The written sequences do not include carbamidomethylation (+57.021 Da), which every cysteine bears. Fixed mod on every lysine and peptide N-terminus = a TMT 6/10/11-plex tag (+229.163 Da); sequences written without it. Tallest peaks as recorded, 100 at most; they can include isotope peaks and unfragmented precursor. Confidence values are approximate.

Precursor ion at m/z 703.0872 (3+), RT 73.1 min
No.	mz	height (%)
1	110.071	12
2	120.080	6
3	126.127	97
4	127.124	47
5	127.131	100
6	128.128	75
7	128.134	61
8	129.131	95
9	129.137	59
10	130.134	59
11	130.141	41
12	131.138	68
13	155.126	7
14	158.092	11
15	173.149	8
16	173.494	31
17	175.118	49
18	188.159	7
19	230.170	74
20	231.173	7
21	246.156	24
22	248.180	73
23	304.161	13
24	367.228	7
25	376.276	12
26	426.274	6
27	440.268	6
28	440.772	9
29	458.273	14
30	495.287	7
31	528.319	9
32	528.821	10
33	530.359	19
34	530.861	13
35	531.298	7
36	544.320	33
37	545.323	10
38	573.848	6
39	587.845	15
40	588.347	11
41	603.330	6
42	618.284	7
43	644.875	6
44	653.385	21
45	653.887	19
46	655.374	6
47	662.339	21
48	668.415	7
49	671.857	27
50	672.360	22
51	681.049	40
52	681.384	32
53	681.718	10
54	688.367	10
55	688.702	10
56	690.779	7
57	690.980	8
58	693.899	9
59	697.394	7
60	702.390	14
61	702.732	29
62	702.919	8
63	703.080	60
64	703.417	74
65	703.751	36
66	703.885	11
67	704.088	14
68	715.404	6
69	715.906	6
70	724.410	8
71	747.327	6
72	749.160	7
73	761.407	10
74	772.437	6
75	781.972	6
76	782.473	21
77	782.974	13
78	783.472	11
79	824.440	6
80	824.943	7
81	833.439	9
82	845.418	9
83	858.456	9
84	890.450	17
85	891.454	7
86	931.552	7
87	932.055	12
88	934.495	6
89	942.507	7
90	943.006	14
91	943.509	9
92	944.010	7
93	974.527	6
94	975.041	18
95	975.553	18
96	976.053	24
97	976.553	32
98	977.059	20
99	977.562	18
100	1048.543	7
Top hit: KKDFELN(deam)ALNAR - near certain, 99%
Modified residues: deamidation on N7; Chemical formula: C86[13C]12H162N21[15N]3O26; Error: -0.4 ppm; Share of listed intensity explained: 49%; Bonds covered: 5 of 11; Neutral mass: 2106.240 Da; Stretches of unproven order: K1-D3, F4-E5, L6-N7, A8-N10
Peak identities:
y1	175.12
y2	246.16
y5	544.32
y7	772.44
y9	1048.54
b3 2+	530.36
b5 2+	668.42
b7 2+	782.47
b10 2+	931.55
y1-NH3	158.09
F immonium	120.08
whole tag	230.17
reporter ion	126.13
reporter ion	127.12
reporter ion	127.13
reporter ion	128.13
reporter ion	128.13
reporter ion	129.13
reporter ion	129.14
reporter ion	130.13
reporter ion	130.14
reporter ion	131.14
whole tag 13C	231.17
b3 2+ 13C	530.86
y5 13C	545.32
b7 2+ 13C	782.97
b7 2+ 13C2	783.47
b10 2+ 13C	932.06

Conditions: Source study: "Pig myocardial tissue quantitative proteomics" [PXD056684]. Species sampled: Sus scrofa domesticus. The sample: strain: Large White; material: myocardial tissue. Protease for the digest: trypsin. The peptide ions were fragmented by HCD; the mass spectrometer was Orbitrap Fusion.